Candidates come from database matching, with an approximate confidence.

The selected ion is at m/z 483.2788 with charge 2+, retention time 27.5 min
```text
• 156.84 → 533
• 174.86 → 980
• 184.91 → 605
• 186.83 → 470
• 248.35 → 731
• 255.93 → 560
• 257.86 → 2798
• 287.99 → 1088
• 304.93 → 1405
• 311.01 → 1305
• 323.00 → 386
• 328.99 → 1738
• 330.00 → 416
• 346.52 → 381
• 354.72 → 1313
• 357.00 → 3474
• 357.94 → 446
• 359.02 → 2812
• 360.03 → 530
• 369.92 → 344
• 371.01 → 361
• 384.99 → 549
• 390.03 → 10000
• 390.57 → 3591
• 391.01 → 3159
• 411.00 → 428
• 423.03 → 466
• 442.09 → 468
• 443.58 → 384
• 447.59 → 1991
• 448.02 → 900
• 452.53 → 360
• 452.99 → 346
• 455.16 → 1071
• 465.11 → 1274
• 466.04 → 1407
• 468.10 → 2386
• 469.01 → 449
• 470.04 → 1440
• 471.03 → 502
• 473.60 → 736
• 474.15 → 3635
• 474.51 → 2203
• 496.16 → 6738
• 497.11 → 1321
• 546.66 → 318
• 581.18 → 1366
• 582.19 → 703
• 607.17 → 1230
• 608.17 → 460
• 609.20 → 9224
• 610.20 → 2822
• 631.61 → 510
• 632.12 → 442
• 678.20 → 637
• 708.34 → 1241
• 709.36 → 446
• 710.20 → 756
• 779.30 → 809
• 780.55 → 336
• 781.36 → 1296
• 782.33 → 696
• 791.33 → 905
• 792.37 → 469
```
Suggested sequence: ADAVIHALR, 99%
PTMs: none | Chemical formula: C42H72N14O12 | Theoretical neutral mass: 964.5454 Da | Precursor mass error: -2.4 ppm | Share of listed intensity explained: 64% | Backbone bonds with an ion: 8 of 8 | Neutral mass: 964.543 Da | Order taken from the database: none
Fragment annotation:
174.86,y1
287.99,y2
359.02,y3
496.16,y4
609.20,y5
708.34,y6
354.72,y6^2
779.30,y7
390.03,y7^2
447.59,y8^2
186.83,b2
257.86,b3
357.00,b4
470.04,b5
607.17,b6
678.20,b7
791.33,b8
328.99,a4
442.09,a5
474.15,precursor-H2O^2
357.94,b4 M+1
360.03,y3 M+1
471.03,b5 M+1
497.11,y4 M+1
608.17,b6 M+1
610.20,y5 M+1
709.36,y6 M+1
792.37,b8 M+1

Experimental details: Sampled organism(s): Rhizobium cf. leguminosarum. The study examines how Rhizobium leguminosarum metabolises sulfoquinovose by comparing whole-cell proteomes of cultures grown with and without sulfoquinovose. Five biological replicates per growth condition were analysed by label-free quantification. The sample: material: whole cell lysate; treatment: sulfoquinovose. Peptides were generated by digestion with trypsin. Setup: LTQ Orbitrap Elite, CID. Fragments were measured at unit resolution, so match them within 0.5 m/z.